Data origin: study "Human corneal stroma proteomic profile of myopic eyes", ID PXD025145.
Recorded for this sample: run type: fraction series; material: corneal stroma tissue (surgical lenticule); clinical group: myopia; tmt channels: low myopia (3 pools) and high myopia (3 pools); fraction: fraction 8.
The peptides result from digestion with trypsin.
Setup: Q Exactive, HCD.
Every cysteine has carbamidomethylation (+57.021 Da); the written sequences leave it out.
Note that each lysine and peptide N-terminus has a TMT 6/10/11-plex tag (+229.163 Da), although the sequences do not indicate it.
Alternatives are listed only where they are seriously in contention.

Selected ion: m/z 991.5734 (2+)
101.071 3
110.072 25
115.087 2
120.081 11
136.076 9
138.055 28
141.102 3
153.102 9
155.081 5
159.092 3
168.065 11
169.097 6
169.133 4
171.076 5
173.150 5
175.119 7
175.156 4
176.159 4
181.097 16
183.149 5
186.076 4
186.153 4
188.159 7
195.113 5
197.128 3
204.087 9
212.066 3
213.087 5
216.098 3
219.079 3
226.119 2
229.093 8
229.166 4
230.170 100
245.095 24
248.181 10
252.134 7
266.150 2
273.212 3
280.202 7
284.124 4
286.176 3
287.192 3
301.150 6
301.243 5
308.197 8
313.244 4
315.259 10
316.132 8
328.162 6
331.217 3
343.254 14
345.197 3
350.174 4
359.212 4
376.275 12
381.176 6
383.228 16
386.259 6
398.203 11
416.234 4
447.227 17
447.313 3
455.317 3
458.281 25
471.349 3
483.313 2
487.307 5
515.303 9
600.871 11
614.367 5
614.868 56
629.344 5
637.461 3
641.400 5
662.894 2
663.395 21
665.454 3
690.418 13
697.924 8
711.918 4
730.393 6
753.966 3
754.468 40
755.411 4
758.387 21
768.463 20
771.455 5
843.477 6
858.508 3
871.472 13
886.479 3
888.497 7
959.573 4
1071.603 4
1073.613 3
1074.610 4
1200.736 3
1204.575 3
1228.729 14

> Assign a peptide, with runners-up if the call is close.
LDGNEIKPPIPM[Oxidation]AL
Probability correct: 95%

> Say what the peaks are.
230.170 → cleaved tag
286.176 → y3-CH4SO
308.197 → PPI internal
315.259 → a1
316.132 → PM[Oxidation]A internal
343.254 → b1
350.174 → y3
383.228 → y4-CH4SO
447.227 → y4
458.281 → b2
487.307 → a3
515.303 → b3
614.868 → b7++
629.344 → b4
663.395 → b8++
665.454 → IKPP internal
690.418 → y7-CH4SO
711.918 → b9++
730.393 → a5
758.387 → b5
768.463 → b10++
843.477 → a6
871.472 → b6
959.573 → parent-CH4SO++
1200.736 → a7
1228.729 → b7

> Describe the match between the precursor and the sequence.
The deviation from the calculated m/z of 991.5735 is -0.1 ppm.